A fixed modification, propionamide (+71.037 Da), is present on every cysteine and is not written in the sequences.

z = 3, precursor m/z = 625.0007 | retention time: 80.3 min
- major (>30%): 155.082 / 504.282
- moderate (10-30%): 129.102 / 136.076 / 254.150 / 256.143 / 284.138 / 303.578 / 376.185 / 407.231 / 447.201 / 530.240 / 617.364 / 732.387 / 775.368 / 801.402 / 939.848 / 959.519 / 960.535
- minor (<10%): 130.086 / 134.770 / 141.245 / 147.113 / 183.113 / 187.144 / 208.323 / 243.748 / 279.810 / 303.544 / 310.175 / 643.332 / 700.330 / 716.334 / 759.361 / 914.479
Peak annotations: 147.113 (y1 +K), 310.175 (y2 +Y), 407.231 (y3 +P), 504.282 (y4 +P), 617.364 (y5 +L), 732.387 (y6 +D), 959.519 (y8 +NL), 155.082 (b2 +GP), 254.150 (b3 +V), 801.402 (b7), 914.479 (b8 +I), 129.102 (y1-H2O), 130.086 (y1-NH3), 256.143 (int PW-CO), 284.138 (int PW), 447.201 (int PWY), 136.076 (immonium Y)
Peptide matches:
1) GPVPWYTINLDLPPYK [very strong]
Modified residues: none
Elemental formula: C92H133N19O23
Theoretical neutral mass: 1871.9822 Da
Precursor mass error: -1.0 ppm
Backbone bonds with an ion: 10 of 15
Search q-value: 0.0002
From protein: Acid ceramidase (ASAH1, Q17QB3)
Position in protein: 45-60
Species: Bos taurus
Observed mass: 1871.980 Da
Order not fixed by the main ion series: G1-P2, P4-T7, N9-L10

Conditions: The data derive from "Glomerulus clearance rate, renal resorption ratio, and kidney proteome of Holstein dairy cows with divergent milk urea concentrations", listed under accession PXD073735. The sample was sourced from Bos taurus. Sample conditions: strain: German Holstein; material: kidney cortex and medulla; medium: total mixed ration, 15% crude protein. Digestion: trypsin. Measured on Q Exactive HF.